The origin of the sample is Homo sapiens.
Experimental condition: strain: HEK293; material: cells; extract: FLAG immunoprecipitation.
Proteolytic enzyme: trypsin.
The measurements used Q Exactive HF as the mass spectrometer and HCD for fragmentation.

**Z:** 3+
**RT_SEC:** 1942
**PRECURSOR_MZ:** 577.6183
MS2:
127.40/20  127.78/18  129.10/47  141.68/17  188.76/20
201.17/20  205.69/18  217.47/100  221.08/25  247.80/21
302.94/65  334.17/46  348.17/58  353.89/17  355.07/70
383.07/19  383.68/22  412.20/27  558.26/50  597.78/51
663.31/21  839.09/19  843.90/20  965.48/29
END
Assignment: SRADAGHAGVSANMMKK
Probability: 90%
Mods: none
Explained intensity: 37%
Cleavages seen: 6 of 16
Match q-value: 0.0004
From protein: Spindlin-1 (SPIN1, Q9Y657)
Neutral mass: 1729.833 Da
Fragment assignments:
965.48: y9
558.26: b6
348.17: b7++
383.68: b8++
412.20: b9++
597.78: b13++
663.31: b14++
129.10: y1-H2O